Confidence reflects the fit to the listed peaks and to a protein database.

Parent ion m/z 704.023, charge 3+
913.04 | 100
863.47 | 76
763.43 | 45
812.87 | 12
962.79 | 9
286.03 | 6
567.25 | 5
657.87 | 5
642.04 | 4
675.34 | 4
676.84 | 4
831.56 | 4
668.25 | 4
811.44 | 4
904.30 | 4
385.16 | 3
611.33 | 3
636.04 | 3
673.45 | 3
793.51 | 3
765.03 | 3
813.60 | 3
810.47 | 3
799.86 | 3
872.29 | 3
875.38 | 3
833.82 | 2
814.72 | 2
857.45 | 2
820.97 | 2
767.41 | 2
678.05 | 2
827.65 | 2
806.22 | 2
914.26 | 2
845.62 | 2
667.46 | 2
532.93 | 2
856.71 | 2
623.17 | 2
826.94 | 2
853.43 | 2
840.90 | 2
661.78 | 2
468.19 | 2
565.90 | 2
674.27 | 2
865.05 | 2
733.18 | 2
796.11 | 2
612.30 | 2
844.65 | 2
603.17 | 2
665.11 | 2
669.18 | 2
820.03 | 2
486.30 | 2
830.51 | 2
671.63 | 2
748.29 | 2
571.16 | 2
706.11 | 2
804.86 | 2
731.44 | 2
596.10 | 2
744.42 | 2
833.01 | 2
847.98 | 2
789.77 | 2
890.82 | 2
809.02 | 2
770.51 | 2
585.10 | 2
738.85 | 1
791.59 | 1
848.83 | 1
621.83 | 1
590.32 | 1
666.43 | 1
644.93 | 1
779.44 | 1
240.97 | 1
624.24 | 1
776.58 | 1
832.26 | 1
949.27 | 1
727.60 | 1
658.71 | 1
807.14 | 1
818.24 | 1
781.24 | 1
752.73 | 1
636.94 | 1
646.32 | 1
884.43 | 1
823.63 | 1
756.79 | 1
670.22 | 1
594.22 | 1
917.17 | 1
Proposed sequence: DAVVTVPAYFNDSQRQATK (firm, 99%)
PTMs: none; Monoisotopic mass: 2109.0491 Da; Bond coverage: 5 of 18; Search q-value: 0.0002; Neutral mass: 2109.047 Da
Annotated peaks:
y16++ 913.04
y15++ 863.47
y13++ 763.43
y14++ 812.87
y17++ 962.79
b3 286.03
b4 385.16

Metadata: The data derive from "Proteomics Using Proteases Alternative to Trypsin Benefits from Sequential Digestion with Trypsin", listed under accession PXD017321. Species of origin: Schizosaccharomyces pombe OY26. Recorded for this sample: strain: oy26; material: whole cell lysate; extract: in-gel digest with AspN. The peptides come from proteins digested with Asp-N. Fragmentation was carried out by CID, with LTQ Orbitrap Elite as the instrument. Fragment m/z values are accurate only to about 0.5.